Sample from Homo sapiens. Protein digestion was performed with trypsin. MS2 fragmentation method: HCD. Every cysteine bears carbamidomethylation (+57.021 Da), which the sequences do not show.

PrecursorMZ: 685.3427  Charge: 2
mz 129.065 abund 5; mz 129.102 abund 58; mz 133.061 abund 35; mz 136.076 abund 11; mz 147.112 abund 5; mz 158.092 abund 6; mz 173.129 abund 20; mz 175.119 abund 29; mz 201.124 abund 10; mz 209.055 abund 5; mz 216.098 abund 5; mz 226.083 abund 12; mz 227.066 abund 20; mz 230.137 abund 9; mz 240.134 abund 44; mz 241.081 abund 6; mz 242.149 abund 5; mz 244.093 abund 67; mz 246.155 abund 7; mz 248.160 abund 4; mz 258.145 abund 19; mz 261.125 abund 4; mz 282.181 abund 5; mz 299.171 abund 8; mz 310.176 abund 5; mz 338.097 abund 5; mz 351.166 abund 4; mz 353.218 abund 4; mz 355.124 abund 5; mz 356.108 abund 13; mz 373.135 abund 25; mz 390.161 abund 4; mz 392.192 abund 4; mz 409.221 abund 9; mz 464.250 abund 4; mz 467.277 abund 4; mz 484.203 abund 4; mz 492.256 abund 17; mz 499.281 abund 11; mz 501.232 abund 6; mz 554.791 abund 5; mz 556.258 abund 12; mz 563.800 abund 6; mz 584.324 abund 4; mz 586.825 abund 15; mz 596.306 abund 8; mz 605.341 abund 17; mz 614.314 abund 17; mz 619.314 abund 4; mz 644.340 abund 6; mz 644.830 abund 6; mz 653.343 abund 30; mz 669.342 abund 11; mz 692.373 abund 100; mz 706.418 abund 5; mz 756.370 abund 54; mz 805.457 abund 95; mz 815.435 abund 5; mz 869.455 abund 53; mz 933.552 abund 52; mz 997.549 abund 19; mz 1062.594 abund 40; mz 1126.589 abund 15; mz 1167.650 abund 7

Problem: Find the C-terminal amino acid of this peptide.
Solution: Arginine [R].

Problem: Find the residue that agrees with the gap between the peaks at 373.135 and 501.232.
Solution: Between the peaks lies a gap of 128.097, matching lysine (K), for which the residue mass is 128.095.

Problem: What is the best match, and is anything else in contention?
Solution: DQEKLSLM(ox)YAR
Assignment confidence: almost certain, 99%

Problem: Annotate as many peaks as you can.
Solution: 175.119 (y1), 246.155 (y2), 409.221 (y3), 556.258 (y4), 669.342 (y5), 756.370 (y6), 869.455 (y7), 997.549 (y8), 499.281 (y8 2+), 1126.589 (y9), 563.800 (y9 2+), 244.093 (b2), 373.135 (b3), 501.232 (b4), 614.314 (b5), 158.092 (y1-NH3), 392.192 (y3-NH3), 492.256 (y4-CH4SO), 605.341 (y5-CH4SO), 692.373 (y6-CH4SO), 805.457 (y7-CH4SO), 933.552 (y8-CH4SO), 467.277 (y8-CH4SO 2+), 1062.594 (y9-CH4SO), 554.791 (y9-H2O 2+), 619.314 (y10-NH3 2+), 226.083 (b2-H2O), 227.066 (b2-NH3), 355.124 (b3-H2O), 356.108 (b3-NH3), 484.203 (b4-NH3), 596.306 (b5-H2O), 216.098 (a2), 653.343 (p-CH4SO 2+), 136.076 (Y immonium)

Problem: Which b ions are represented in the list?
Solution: b2, b3, b4 and b5.

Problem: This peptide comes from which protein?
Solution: DNA-dependent protein kinase catalytic subunit (PRKDC, P78527), residues 2735 to 2745.

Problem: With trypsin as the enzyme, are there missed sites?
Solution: 1 left uncut: after K4.